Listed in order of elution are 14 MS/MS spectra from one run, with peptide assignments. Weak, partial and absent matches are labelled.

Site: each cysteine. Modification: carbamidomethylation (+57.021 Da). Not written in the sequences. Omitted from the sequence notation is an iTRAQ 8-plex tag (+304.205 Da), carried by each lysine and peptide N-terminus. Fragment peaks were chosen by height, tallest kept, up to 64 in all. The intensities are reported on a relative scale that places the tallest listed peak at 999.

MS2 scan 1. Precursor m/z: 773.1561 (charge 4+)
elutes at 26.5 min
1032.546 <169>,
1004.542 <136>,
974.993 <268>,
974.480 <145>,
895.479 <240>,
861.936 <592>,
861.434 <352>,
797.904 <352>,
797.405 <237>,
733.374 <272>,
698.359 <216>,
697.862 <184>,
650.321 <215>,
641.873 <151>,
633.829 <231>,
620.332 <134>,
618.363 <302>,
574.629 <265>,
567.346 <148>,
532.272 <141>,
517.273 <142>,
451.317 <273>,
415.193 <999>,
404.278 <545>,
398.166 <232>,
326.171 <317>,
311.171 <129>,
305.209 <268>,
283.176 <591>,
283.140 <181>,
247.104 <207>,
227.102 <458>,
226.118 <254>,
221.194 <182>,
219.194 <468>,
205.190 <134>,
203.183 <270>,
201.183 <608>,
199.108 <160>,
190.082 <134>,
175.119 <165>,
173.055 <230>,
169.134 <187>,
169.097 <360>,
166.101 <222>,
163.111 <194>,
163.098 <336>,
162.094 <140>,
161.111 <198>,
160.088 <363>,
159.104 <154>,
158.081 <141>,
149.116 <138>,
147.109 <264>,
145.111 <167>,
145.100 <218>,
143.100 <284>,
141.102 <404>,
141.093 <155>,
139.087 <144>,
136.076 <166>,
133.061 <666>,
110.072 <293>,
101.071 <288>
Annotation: Imm-Q at 101.071, Imm-H at 110.072, y1 at 133.061, Imm-Y at 136.076, y2-NH3 at 173.055, y2 at 190.082, int(PAG) at 226.118, y3 at 247.104, int(PAGG) at 283.140, int(PEV) at 326.171, y5-NH3 at 398.166, b1 at 404.278, y5 at 415.193, b2 at 567.346, b13+++ at 574.629, b9++ at 633.829, b10++ at 697.862, b10++ M+1 at 698.359, b11++ at 733.374, b12++ at 797.405, b12++ M+1 at 797.904, b13++ at 861.434, b13++ M+1 at 861.936, b6 at 895.479, b15++ at 974.480, a7 at 1004.542, b7 at 1032.546
Call: VYAGAEHPHQAQQPEVLAINTIPAGGN as its M+3 isotope
Confidence: strong
Close rivals: VYAGAEHPHQAQQPEVLAIN[+0.9840]TIPAGGN as its M+2 isotope [very weak]
Backbone bonds with an ion: 14 of 26
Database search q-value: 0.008
Protein's organism: Microcystis aeruginosa

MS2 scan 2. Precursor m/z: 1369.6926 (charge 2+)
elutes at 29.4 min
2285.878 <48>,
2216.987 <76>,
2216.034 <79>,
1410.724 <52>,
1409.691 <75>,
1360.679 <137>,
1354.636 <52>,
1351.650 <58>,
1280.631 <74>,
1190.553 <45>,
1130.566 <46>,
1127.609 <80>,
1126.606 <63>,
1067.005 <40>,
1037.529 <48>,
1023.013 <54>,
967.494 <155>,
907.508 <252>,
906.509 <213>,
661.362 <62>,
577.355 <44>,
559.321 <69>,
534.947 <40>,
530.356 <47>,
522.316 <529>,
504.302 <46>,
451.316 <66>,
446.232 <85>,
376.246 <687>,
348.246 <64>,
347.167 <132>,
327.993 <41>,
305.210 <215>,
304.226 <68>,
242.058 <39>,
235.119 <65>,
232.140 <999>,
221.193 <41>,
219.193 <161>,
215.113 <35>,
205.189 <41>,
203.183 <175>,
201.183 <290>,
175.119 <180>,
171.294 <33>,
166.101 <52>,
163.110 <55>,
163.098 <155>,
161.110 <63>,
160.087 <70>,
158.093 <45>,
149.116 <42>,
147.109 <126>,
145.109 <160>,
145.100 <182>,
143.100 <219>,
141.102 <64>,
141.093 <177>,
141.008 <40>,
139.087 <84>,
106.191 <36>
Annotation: y1-NH3 at 158.093, y1 at 175.119, y2-NH3 at 215.113, y2 at 232.140, intact tag at 305.210, y3 at 347.167, b1 at 376.246, y4 at 446.232, b2 at 504.302, y5 at 559.321, a3 at 577.355, y8 at 906.509, y8 M+1 at 907.508, b7-NH3 at 1037.529, y10 at 1126.606, y10 M+1 at 1127.609, y13 at 1409.691, y20-NH3 at 2216.034
Call: AQTYSQALCGPEGYPHLIVDGR as its M+2 isotope
Confidence: strong
Backbone bonds with an ion: 10 of 21
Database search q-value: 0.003
Protein's organism: Microcystis aeruginosa

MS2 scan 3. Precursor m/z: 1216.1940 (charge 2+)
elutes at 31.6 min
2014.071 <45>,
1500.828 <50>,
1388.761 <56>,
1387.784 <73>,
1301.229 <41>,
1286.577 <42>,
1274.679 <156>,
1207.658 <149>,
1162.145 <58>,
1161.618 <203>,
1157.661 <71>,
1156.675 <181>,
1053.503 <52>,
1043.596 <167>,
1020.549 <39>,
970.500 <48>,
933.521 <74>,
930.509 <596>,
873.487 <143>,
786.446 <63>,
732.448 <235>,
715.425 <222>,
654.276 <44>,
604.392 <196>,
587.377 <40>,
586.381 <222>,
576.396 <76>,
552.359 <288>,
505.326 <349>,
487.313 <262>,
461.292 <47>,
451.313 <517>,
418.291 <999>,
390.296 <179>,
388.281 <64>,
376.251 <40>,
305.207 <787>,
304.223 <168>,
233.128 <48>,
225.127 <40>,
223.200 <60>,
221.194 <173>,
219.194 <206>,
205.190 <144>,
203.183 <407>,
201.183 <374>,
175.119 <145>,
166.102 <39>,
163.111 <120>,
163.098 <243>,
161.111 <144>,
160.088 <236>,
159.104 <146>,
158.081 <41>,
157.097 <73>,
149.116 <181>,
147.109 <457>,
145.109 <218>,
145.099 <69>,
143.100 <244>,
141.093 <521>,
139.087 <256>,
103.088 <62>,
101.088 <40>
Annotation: intact tag at 305.207, a1 at 390.296, b1 at 418.291, y1 at 451.313, b2-H2O at 487.313, b2 at 505.326, y2 at 552.359, a3 at 576.396, b3-H2O at 586.381, b3 at 604.392, y3 at 715.425, b4 at 732.448, y5 at 873.487, y6 at 930.509, b6 at 933.521, y7 at 1043.596, y8 at 1156.675, b8 at 1161.618, b9 at 1274.679, b10 at 1387.784
Call: ISVQSNNNLLIGSAYTK as its M+1 isotope
Confidence: very strong
Backbone bonds with an ion: 13 of 16
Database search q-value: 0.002
Protein's organism: Microcystis aeruginosa

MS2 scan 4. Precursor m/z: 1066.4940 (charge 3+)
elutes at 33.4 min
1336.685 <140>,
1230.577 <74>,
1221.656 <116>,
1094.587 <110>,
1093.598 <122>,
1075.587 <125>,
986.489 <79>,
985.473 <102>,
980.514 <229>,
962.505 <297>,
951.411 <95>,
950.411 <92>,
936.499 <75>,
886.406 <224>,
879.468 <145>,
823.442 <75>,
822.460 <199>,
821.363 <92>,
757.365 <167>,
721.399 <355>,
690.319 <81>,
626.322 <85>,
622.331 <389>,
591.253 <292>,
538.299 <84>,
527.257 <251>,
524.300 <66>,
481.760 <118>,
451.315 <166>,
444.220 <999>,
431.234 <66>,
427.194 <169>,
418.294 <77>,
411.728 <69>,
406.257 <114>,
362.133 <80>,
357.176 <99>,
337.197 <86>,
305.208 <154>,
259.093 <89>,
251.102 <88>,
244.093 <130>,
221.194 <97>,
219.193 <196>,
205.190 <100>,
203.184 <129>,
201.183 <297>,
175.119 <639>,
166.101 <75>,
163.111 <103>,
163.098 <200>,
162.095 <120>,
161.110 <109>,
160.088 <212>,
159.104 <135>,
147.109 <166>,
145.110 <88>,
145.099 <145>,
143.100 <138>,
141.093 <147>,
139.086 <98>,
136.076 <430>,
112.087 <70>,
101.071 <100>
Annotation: Imm-Q at 101.071, Imm-R-NH3 at 112.087, Imm-Y at 136.076, y1 at 175.119, int(QD) at 244.093, int(IQD) at 357.176, b1 at 406.257, y4-NH3 at 427.194, y4 at 444.220, y5-CH4SO at 527.257, y5 at 591.253, b3 at 622.331, y6-CH4SO at 626.322, y6 at 690.319, b4 at 721.399, y7-CH4SO at 757.365, y7 at 821.363, b6 at 879.468, y8-CH4SO at 886.406, y8 at 950.411, y8 M+1 at 951.411, b7-H2O at 962.505, b7 at 980.514, y9-CH4SO at 985.473, b8-H2O at 1075.587, b8 at 1093.598, b9 at 1221.656, y12-CH4SO at 1230.577, b10 at 1336.685
Call: TTDVTGTIQDYTADDGSTVEMVM[+15.9949]PGDR as its M+2 isotope
Confidence: very strong
Backbone bonds with an ion: 14 of 26
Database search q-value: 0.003
Protein's organism: Microcystis aeruginosa

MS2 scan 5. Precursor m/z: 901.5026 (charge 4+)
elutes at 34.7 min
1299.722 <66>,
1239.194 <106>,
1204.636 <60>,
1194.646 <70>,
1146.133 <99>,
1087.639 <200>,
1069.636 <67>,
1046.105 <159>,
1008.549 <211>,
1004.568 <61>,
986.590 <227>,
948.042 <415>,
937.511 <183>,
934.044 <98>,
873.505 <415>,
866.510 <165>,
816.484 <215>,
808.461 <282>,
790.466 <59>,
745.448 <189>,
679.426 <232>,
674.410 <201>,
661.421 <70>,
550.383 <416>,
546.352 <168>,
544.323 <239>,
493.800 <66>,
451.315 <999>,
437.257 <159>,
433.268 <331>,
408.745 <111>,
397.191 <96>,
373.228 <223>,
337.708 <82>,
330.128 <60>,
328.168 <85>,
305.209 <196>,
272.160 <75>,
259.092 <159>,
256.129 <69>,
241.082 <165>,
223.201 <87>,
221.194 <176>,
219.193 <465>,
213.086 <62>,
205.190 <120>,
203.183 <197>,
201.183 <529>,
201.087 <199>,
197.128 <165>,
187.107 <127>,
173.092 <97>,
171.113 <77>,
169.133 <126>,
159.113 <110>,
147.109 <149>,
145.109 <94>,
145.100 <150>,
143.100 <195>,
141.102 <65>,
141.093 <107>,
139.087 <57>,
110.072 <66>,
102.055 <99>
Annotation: Imm-E at 102.055, int(SV-CO) at 159.113, int(PV-CO) at 169.133, int(GL) at 171.113, int(AE-CO) at 173.092, int(SV) at 187.107, int(PV) at 197.128, int(AE) at 201.087, int(PD) at 213.086, int(EE-H2O) at 241.082, int(EE) at 259.092, int(GLT) at 272.160, intact tag at 305.209, int(PVM) at 328.168, int(AEE) at 330.128, b1 at 433.268, y1 at 451.315, b2 at 546.352, y2 at 550.383, y3-H2O at 661.421, b3 at 674.410, y3 at 679.426, b4 at 745.448, y4 at 808.461, b5 at 816.484, b11++ at 866.510, b6 at 873.505, y5 at 937.511, b12++ at 948.042, b7 at 986.590, int(PDKYPV) at 1004.568, y6 at 1008.549, b14++ at 1046.105, b8 at 1087.639, b16-H2O++ at 1146.133, y8 at 1194.646, b10 at 1299.722
Call: QLQAAGLTPDKYPVMSVSVAEEEVK as its M+1 isotope
Confidence: very strong
Backbone bonds with an ion: 19 of 24
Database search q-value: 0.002
Protein's organism: Microcystis aeruginosa

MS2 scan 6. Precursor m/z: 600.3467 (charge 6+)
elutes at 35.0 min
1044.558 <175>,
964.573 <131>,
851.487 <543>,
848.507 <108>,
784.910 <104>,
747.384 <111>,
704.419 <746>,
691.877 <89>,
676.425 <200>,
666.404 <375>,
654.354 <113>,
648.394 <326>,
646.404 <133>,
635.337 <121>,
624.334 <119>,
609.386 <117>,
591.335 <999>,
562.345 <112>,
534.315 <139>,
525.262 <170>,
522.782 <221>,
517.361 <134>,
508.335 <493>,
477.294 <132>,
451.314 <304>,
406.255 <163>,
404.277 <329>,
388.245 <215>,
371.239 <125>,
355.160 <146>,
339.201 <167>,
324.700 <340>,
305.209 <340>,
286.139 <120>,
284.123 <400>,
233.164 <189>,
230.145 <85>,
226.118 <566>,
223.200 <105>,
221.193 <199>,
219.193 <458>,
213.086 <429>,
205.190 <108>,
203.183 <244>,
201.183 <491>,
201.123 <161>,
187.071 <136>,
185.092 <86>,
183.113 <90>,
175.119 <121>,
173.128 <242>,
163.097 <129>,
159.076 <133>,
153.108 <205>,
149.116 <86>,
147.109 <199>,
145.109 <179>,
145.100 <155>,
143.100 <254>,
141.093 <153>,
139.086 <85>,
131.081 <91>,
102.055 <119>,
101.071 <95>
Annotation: Imm-Q at 101.071, Imm-E at 102.055, intact tag at 305.209, y1 at 451.314, y2 at 508.335, y3-NH3 at 562.345, b5++ at 609.386, b6++ at 666.404, y4 at 676.425, b10-H2O++ at 848.507
Call: AKFVYNVLGIQSFVTEATETIPAGK as its M+1 isotope
Confidence: weak

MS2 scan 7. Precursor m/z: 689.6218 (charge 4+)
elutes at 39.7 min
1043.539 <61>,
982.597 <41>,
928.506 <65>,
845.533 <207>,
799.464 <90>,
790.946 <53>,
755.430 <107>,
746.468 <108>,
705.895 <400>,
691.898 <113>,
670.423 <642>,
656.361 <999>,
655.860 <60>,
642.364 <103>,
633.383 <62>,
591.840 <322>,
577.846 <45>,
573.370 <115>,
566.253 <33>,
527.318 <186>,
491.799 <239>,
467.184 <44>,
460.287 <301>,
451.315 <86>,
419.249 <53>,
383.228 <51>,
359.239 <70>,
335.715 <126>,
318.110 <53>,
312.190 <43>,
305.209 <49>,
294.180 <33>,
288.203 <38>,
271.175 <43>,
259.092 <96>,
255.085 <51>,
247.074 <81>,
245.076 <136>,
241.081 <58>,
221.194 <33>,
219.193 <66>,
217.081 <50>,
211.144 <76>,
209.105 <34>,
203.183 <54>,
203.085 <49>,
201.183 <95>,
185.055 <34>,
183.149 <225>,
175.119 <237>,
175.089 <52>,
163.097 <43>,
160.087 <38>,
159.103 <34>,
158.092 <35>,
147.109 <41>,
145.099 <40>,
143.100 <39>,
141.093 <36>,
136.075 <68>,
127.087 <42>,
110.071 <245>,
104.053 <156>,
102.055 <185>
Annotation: Imm-E at 102.055, Imm-M at 104.053, Imm-H at 110.071, y1-NH3 at 158.092, int(AM-CO) at 175.089, y1 at 175.119, int(PI-CO) at 183.149, int(AM) at 203.085, int(PI) at 211.144, int(DE-CO) at 217.081, int(EE-H2O) at 241.081, int(DE) at 245.076, int(MD) at 247.074, int(EE) at 259.092, y2-NH3 at 271.175, y2 at 288.203, int(PIT-H2O) at 294.180, intact tag at 305.209, int(PIT) at 312.190, int(AMD) at 318.110, y6++ at 335.715, y3 at 359.239, int(PITA) at 383.228, y4 at 460.287, int(HAEE) at 467.184, b6++ at 491.799, b7++ at 527.318, y5 at 573.370, b8++ at 591.840, b3 at 633.383, b9++ at 656.361, y6 at 670.423, b10++ at 705.895, b4 at 746.468, b11++ at 755.430, b12++ at 790.946, y7 at 799.464, b5 at 845.533, y8 at 928.506, b6 at 982.597, y9 at 1043.539
Call: NLTIVHAEEVVAMDEEPITAIR as its M+1 isotope
Confidence: very strong
Backbone bonds with an ion: 19 of 21
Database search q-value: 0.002
Protein's organism: Microcystis aeruginosa

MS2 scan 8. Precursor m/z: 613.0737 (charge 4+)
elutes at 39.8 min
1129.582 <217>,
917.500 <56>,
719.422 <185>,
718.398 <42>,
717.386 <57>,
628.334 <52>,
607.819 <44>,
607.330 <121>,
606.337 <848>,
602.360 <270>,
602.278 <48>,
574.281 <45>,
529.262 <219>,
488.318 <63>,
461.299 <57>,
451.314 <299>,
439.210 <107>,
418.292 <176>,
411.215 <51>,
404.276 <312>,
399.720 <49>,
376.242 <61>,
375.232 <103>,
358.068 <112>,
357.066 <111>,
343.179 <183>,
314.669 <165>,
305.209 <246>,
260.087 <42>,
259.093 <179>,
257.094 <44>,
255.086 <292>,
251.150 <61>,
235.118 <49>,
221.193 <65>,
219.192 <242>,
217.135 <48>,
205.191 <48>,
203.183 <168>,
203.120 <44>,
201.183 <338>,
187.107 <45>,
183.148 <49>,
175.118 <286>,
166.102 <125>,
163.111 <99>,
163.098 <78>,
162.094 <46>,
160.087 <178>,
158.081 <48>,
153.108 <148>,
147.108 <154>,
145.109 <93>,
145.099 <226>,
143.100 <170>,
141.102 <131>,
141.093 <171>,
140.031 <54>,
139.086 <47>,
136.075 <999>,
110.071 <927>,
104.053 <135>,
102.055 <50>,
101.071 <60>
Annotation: Imm-M at 104.053, Imm-H at 110.071, Imm-Y at 136.075, y1 at 175.118, int(HP) at 235.118, int(IH) at 251.150, intact tag at 305.209, y3 at 375.232, b1 at 404.276, int(GMIH) at 439.210, y4 at 488.318, y5 at 602.360, b3 at 606.337, y6 at 717.386, b4 at 719.422, y8 at 917.500, y10 at 1129.582
Call: VSDLYGMIHPN[+0.9840]SLN[+0.9840]NLTVR
Confidence: strong
Precursor error: +1.3 ppm
Backbone bonds with an ion: 10 of 18
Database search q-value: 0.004
Protein's organism: Microcystis aeruginosa

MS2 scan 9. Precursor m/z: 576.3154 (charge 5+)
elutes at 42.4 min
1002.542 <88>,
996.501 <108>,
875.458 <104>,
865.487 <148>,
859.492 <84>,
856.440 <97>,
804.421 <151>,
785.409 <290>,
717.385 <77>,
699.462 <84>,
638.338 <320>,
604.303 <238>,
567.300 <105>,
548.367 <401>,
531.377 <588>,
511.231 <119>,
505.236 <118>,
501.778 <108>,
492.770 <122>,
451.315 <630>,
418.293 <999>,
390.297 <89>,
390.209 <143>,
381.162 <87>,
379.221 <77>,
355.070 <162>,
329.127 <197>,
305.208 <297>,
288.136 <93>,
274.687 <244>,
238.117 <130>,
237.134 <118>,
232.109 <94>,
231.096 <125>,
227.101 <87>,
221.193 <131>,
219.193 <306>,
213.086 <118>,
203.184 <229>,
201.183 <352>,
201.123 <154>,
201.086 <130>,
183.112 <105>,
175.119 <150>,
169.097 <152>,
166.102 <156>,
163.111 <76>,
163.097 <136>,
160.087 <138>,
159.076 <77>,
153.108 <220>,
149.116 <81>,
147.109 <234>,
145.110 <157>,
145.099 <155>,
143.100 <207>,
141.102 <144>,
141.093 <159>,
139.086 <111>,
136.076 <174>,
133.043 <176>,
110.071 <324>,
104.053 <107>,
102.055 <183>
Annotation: Imm-E at 102.055, Imm-M at 104.053, Imm-H at 110.071, Imm-C(cam) at 133.043, y2++ at 274.687, int(GMV) at 288.136, int(PAC) at 329.127, a1 at 390.297, b1 at 418.293, y1 at 451.315, y6-H2O++ at 492.770, y6++ at 501.778, b2 at 531.377, y2 at 548.367, b4 at 699.462, b5 at 859.492, y5 at 865.487, y6 at 1002.542
Call: LLPACVTEVAEGMVVHTDTPK as its M+2 isotope
Confidence: strong
Backbone bonds with an ion: 8 of 20
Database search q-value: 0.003
Protein's organism: Microcystis aeruginosa

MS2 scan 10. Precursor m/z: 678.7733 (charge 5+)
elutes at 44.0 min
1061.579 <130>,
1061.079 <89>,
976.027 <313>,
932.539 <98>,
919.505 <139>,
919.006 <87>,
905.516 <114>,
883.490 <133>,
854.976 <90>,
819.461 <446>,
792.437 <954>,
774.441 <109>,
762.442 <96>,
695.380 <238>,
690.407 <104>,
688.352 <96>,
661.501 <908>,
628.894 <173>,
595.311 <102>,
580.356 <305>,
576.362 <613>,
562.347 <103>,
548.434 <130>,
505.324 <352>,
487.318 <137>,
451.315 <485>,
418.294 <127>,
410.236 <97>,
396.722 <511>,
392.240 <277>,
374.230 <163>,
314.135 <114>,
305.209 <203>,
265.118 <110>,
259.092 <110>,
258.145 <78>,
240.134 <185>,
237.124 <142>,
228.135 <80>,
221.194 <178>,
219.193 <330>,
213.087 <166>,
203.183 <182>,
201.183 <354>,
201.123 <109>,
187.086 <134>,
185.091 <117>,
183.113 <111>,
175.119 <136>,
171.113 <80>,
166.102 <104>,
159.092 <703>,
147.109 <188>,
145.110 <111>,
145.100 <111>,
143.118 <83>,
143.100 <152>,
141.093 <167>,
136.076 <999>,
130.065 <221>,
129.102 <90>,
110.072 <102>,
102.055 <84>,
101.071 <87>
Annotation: Imm-Q at 101.071, Imm-E at 102.055, Imm-H at 110.072, Imm-Y at 136.076, int(GI-CO) at 143.118, Imm-W at 159.092, int(GI) at 171.113, int(VT-H2O) at 183.113, int(PD-CO) at 185.091, int(VT) at 201.123, int(PD) at 213.087, int(NI) at 228.135, int(TY-CO) at 237.124, int(GVT-H2O) at 240.134, int(GVT) at 258.145, int(TY) at 265.118, intact tag at 305.209, b1 at 392.240, y4++ at 396.722, y1 at 451.315, b2-H2O at 487.318, b2 at 505.324, y2-H2O at 562.347, b3 at 576.362, y2 at 580.356, y3 at 695.380, b4 at 762.442, y4 at 792.437, b5 at 819.461, b13++ at 854.976, b14++ at 883.490, y5 at 905.516, b15++ at 919.006, b15++ M+1 at 919.505, b6 at 932.539, b16++ at 976.027, b18++ at 1061.079, b18++ M+1 at 1061.579
Call: SIAWGIAQQLHQAGANIGVTYLPDEK as its M+1 isotope
Confidence: strong
Backbone bonds with an ion: 16 of 25
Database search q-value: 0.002
Protein's organism: Microcystis aeruginosa

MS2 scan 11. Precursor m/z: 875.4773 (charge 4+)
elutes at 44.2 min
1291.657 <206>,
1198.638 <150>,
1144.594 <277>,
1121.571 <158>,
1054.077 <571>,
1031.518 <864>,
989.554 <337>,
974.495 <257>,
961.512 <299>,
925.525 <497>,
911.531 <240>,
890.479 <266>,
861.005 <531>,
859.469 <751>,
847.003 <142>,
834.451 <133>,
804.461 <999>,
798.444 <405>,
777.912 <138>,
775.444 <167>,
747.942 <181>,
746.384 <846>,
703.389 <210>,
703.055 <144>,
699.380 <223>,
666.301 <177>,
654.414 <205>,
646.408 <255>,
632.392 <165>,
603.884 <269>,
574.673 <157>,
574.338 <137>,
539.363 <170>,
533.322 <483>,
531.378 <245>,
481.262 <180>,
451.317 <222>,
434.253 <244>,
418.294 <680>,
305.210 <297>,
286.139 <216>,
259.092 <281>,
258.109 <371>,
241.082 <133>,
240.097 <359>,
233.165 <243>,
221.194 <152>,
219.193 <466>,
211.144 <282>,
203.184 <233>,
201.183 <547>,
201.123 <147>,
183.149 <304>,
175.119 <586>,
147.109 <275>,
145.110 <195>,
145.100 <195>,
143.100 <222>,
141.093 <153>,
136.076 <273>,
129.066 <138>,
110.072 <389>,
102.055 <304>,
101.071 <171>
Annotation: Imm-Q at 101.071, Imm-E at 102.055, y1 at 175.119, int(LP-CO) at 183.149, int(LP) at 211.144, int(EQ-H2O) at 240.097, int(EQ) at 258.109, int(IGD) at 286.139, intact tag at 305.210, b1 at 418.294, b2 at 531.378, b4++ at 539.363, b5++ at 603.884, b6++ at 654.414, y6 at 746.384, b9++ at 804.461, y7 at 859.469, b10++ at 861.005, b11++ at 925.525, y8 at 974.495, b12++ at 989.554, y9 at 1031.518, b13++ at 1054.077, y10 at 1144.594, y11 at 1291.657
Call: LINKETGENIEQEVFIGDLPLMTER as its M+2 isotope
Confidence: very strong
Backbone bonds with an ion: 17 of 24
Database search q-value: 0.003
Protein's organism: Microcystis aeruginosa

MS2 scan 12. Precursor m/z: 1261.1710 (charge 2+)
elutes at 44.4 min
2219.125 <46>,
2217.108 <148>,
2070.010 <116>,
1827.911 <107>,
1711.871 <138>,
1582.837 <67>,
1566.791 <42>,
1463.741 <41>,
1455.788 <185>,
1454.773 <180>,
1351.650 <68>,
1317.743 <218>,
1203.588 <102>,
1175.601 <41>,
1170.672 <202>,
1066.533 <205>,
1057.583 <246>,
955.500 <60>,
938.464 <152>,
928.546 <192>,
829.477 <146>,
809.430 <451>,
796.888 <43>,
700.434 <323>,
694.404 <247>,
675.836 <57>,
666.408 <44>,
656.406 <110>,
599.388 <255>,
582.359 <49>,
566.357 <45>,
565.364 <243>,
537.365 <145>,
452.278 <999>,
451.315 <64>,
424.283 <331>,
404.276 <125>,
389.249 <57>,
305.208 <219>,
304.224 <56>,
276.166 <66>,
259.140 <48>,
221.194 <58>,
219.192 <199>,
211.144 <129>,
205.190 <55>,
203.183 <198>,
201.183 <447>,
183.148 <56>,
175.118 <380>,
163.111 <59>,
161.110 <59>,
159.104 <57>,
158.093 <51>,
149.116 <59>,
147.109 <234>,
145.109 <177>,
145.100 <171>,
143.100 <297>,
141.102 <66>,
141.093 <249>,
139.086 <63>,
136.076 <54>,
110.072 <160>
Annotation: Imm-H at 110.072, y1-NH3 at 158.093, y1 at 175.118, int(PI-CO) at 183.148, int(PI) at 211.144, y2-NH3 at 259.140, y2 at 276.166, y3 at 389.249, a1 at 424.283, b1 at 452.278, a2 at 537.365, b2 at 565.364, y5-NH3 at 582.359, y5 at 599.388, a3 at 666.408, b3 at 694.404, y6 at 700.434, b10++ at 796.888, b4 at 809.430, y7 at 829.477, y8 at 928.546, b5 at 938.464, y9 at 1057.583, b6 at 1066.533, y10 at 1170.672, a7 at 1175.601, b7 at 1203.588, y11 at 1317.743, y12 at 1454.773, y12 M+1 at 1455.788, b9 at 1463.741, y13 at 1582.837, y14 at 1711.871
Call: FLEDEQHFIEVETPILTR as its M+1 isotope
Confidence: very strong
Backbone bonds with an ion: 16 of 17
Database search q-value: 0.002
Protein's organism: Microcystis aeruginosa

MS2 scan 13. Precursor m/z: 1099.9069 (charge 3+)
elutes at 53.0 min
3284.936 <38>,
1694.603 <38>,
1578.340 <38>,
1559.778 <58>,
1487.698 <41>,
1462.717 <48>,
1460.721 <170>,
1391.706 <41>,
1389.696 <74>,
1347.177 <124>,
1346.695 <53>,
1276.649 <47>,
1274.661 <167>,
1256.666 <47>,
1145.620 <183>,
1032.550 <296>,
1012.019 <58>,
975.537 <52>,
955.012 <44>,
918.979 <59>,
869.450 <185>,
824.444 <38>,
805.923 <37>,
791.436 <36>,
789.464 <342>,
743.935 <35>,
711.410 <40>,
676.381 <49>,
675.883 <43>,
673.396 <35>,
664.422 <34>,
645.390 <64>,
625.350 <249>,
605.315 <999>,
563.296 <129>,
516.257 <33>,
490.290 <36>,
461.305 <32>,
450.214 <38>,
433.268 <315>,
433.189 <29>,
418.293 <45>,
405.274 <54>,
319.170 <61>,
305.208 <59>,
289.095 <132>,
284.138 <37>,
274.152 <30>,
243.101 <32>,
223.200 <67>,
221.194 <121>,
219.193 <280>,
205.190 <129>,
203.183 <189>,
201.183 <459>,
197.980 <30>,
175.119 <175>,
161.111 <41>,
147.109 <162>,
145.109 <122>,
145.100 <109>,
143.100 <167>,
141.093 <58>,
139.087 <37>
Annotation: y1 at 175.119, int(CQ) at 289.095, y3 at 319.170, a1 at 405.274, y4-NH3 at 433.189, b1 at 433.268, y4 at 450.214, b2 at 490.290, y5 at 563.296, b3 at 605.315, b6++ at 625.350, b7++ at 675.883, y6 at 676.381, y7 at 789.464, b10++ at 869.450, b11++ at 918.979, y9 at 975.537, b13++ at 1012.019, y10 at 1032.550, y11 at 1145.620, y12-H2O at 1256.666, y12 at 1274.661, y22++ at 1346.695, y13 at 1389.696, y14 at 1460.721
Call: QGDPKDTVCQVADEIGADLILMGSR as its M+1 isotope
Confidence: very strong
Backbone bonds with an ion: 18 of 24
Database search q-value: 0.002
Protein's organism: Microcystis aeruginosa

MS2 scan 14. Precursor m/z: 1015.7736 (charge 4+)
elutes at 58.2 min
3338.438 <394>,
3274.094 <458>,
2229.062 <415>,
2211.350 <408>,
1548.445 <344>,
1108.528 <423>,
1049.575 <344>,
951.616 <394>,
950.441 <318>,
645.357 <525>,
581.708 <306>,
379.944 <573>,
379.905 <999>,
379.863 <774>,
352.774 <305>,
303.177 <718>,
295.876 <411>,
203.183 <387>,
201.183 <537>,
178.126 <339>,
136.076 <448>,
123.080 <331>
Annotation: Imm-Y at 136.076, y2 at 303.177, b15++ at 1049.575
Call: AN[+0.9840]SLISGAAQAVYNKYPYTTQMQGANFAADQR as its M+1 isotope
Confidence: very weak
Close rivals: AN[+0.9840]SLISGAAQAVYNKYPYTTQMQGAN[+0.9840]FAADQR [very weak]; ANSLISGAAQ[+0.9840]AVYNKYPYTTQMQGAN[+0.9840]FAADQR [very weak]

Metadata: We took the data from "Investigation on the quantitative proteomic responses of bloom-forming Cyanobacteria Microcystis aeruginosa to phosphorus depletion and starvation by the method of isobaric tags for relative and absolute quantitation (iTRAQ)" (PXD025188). Sample organism: Microcystis aeruginosa. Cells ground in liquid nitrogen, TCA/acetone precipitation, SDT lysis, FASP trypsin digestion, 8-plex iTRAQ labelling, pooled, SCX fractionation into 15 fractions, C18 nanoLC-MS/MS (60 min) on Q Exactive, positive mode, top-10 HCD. The sample: strain: FACHB-905; material: cells; medium: BG-11 with varied phosphorus; time: 7 days; mixed conditions: phosphorus 5.4 mg/L (2 replicates), 0.054 mg/L (3 replicates), 0 mg/L (3 replicates); fraction: SCX fraction 9. The peptides result from digestion with trypsin. Acquisition: HCD on Q Exactive HF.